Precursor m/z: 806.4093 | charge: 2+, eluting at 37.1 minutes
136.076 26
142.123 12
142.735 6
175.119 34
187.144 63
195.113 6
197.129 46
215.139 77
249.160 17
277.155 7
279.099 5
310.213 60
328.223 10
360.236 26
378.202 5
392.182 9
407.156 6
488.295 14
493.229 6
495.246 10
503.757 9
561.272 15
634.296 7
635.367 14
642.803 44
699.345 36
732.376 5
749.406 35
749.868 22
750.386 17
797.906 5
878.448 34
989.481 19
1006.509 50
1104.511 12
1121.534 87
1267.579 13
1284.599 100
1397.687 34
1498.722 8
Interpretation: ITIYDQENFQGKR (99%)
Modified residues: none; Share of listed intensity explained: 95%; Protein: Beta-crystallin A3 (CRYBA1, P05813); Organism: Homo sapiens; Observed mass: 1610.804 Da
Fragment matches: Y immonium at 136.076, y1 at 175.119, a2 at 187.144, b2-18 at 197.129, b2 at 215.139, internal IY-28 at 249.160, internal IY at 277.155, internal YD at 279.099, b3-18 at 310.213, b3 at 328.223, y3 at 360.236, internal TIY at 378.202, internal IYD at 392.182, internal YDQ at 407.156, y4 at 488.295, internal TIYD at 493.229, y8-17^2 at 495.246, y8^2 at 503.757, y9^2 at 561.272, y5 at 635.367, y10^2 at 642.803, y11^2 at 699.345, y6-17 at 732.376, y6 at 749.406, y12^2 at 749.868, y7 at 878.448, y8-17 at 989.481, y8 at 1006.509, y9-17 at 1104.511, y9 at 1121.534, y10-17 at 1267.579, y10 at 1284.599, y11 at 1397.687, y12 at 1498.722

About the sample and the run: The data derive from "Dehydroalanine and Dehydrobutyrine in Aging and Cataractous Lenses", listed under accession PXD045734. The biological material was derived from Homo sapiens. Conditions of this sample: material: lens fiber cells; extract: urea-insoluble fraction; lens region: outer nucleus. For digestion, trypsin was used. MS instrument: Q Exactive | fragmentation: HCD.